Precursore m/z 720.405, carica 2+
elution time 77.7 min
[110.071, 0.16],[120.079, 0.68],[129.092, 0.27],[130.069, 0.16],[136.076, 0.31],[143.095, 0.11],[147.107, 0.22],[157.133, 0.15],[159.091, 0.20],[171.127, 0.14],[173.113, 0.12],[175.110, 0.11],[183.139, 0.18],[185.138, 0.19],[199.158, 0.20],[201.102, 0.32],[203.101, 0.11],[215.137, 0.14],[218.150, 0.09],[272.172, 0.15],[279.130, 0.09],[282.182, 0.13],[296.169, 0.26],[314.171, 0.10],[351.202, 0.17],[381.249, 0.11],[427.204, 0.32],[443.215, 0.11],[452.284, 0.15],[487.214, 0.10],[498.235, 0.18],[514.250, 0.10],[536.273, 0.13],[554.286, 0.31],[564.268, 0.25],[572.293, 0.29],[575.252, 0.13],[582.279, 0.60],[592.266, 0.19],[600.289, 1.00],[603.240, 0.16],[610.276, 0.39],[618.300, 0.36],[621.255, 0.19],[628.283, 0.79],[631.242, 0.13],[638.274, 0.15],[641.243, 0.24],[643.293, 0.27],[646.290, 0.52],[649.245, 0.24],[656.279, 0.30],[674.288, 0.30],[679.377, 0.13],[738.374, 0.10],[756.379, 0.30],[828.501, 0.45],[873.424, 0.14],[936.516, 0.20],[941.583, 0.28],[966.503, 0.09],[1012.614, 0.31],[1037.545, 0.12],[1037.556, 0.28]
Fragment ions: [(314.17, "b3"), (443.22, "b4"), (514.25, "b5"), (643.29, "b6"), (756.38, "b7"), (1037.56, "b10"), (215.14, "y2-H2O"), (738.37, "b7-H2O")]
Rank 1: EAIEAEIPLAVAIT
Assignment confidence: 80%

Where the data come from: The peptides come from proteins digested with trypsin.